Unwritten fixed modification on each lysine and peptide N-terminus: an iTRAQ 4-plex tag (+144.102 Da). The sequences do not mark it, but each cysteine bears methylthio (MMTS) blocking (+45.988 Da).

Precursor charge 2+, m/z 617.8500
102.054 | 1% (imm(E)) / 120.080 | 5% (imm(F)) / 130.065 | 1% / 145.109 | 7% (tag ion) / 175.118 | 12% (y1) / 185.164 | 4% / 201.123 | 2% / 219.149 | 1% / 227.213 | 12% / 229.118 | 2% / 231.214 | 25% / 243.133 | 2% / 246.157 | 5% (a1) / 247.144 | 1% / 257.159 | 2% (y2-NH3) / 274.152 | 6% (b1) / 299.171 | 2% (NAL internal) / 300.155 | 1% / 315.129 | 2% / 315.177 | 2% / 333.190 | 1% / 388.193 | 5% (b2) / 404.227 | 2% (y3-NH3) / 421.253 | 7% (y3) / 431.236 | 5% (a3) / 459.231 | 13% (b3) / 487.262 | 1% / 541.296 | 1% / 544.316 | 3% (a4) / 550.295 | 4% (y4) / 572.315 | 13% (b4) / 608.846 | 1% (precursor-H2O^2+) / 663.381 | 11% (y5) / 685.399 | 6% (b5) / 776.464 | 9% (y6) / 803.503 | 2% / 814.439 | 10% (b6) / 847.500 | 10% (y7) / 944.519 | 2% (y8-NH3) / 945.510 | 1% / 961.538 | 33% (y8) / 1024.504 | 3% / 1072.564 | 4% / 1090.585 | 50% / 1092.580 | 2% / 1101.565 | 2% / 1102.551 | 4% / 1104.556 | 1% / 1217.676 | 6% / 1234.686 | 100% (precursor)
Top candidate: ENALLEFVR
Match confidence: high, 99%
Modified residues: only the fixed ones; Mass error: +1.2 ppm; Share of listed intensity explained: 67%; Residues whose order the peaks leave open: F7-V8

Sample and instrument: The study covers Triticum aestivum and Triticum turgidum subsp. durum. Sample details: material: wholemeal flour (grain); extract: total extractable protein (50% 1-propanol, Tris-HCl, DTT), tryptic peptides; itraq mix: control cultivar (114, 116) and ATI-silenced line (115, 117). Proteins were subjected to digestion with trypsin. Measurements were performed with Q Exactive HF as the instrument.